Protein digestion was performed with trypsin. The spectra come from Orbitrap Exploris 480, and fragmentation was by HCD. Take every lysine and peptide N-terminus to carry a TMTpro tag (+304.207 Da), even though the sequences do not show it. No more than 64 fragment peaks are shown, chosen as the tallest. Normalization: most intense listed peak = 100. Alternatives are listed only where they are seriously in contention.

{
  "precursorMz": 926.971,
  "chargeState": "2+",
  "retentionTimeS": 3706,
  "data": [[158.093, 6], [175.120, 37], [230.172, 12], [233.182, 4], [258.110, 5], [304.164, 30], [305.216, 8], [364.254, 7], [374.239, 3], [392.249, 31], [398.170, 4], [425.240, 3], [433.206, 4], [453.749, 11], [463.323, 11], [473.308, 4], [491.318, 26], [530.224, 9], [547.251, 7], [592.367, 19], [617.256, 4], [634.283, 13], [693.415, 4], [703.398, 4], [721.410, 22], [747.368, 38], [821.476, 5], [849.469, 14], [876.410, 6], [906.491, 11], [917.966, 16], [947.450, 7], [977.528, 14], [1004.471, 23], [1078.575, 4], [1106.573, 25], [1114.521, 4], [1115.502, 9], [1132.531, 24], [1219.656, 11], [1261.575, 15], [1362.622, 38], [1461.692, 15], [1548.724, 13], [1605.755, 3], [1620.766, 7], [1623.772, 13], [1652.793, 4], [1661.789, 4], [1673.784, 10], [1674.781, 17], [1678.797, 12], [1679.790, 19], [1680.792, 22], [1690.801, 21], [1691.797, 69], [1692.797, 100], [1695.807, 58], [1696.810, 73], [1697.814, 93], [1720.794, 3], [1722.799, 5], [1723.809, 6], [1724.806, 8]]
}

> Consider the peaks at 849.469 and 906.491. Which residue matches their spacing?
Between the peaks lies a gap of 57.022, matching glycine (G), for which the residue mass is 57.021.

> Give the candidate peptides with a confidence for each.
* SVTEQGAELSNEER [99%]

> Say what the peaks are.
y1+: 175.120
y2+: 304.164
y3+: 433.206
y4+: 547.251
y5+: 634.283
y6+: 747.368
y7+: 876.410
y8+: 947.450
y9+: 1004.471
y10+: 1132.531
y11+: 1261.575
y12+: 1362.622
y13+: 1461.692
b1+: 392.249
b2+: 491.318
b3+: 592.367
b4+: 721.410
b5+: 849.469
b6+: 906.491
b7+: 977.528
b8+: 1106.573
b9+: 1219.656
y1-NH3+: 158.093
y4-NH3+: 530.224
y5-NH3+: 617.256
y10-H2O+: 1114.521
y10-NH3+: 1115.502
b2-H2O+: 473.308
b4-H2O+: 703.398
b13-NH3+: 1661.789
a1+: 364.254
a2+: 463.323
a4+: 693.415
a5+: 821.476
a8+: 1078.575
precursor-H2O++: 917.966
internal EQ: 258.110
cleaved tag: 305.216

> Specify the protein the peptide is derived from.
14-3-3 protein zeta/delta (Ywhaz, P63101), residues 28 to 41 (not unique: other genes encoding it, 1).

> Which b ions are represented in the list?
b1, b2, b3, b4, b5, b6, b7, b8 and b9.